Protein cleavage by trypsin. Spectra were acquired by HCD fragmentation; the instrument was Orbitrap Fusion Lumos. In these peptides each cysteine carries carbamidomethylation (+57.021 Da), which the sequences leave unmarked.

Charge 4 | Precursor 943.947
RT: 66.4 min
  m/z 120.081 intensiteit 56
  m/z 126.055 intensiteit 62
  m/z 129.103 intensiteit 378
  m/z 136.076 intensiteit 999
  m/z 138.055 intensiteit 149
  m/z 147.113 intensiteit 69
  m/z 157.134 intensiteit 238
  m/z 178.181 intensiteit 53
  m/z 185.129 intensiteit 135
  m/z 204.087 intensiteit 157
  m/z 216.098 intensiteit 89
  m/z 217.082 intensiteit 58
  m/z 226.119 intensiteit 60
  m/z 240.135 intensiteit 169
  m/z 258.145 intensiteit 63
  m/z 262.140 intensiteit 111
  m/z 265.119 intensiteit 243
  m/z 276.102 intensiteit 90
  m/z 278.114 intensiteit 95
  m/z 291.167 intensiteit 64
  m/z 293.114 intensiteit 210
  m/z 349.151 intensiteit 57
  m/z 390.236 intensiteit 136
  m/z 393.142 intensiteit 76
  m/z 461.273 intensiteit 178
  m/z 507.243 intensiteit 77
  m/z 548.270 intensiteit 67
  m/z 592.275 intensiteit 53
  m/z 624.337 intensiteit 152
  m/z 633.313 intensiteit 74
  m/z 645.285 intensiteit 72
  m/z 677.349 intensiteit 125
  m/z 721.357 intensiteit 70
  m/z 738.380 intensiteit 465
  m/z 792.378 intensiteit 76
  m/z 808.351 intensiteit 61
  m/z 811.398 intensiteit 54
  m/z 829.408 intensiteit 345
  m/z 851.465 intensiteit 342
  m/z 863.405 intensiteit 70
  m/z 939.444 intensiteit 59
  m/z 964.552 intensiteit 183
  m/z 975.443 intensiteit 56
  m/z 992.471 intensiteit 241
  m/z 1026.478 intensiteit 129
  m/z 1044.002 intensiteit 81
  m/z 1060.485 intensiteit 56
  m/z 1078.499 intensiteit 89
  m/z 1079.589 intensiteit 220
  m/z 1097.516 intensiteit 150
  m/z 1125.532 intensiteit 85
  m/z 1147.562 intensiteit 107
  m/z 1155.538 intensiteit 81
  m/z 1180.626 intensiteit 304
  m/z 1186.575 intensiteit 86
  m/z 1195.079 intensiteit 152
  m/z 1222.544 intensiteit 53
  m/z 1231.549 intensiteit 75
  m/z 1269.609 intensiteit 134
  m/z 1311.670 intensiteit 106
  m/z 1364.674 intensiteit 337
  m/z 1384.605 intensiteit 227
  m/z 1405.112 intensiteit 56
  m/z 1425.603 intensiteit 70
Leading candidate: AIEKGTNDYYNDPNGNHLTESQMTDLINYAKDK
Confidence in the match: 99%
Competing matches: nothing close
Modified residues: none; Molecular formula: C161H246N44O59S; Calculated monoisotopic mass: 3771.7322 Da; Share of listed intensity explained: 65%; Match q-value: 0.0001; Order taken from the database: A1-I2, E3-D8, N11-D12, P13-Q22, T24-D25
Peak assignments: y1-H2O 129.103 | Y immonium 136.076 | y1 147.113 | a2 157.134 | b2 185.129 | int. TN 216.098 | int. ES 217.082 | int. EK-H2O 240.135 | int. EK 258.145 | y2 262.140 | int. YN 278.114 | int. NYA 349.151 | y3 390.236 | int. NDY 393.142 | y4 461.273 | y5 624.337 | int. PNGNHL 633.313 | y6-NH3 721.357 | y6 738.380 | b8-H2O 811.398 | b8 829.408 | y7 851.465 | p-H2O++++ 939.444 | y8 964.552 | b9-NH3 975.443 | b9 992.471 | b10 1155.538 | y10 1180.626 | y21-NH3++ 1186.575 | y21++ 1195.079 | b22-H2O++ 1222.544 | b22++ 1231.549 | y11 1311.670 | b12 1384.605 | b25++ 1405.112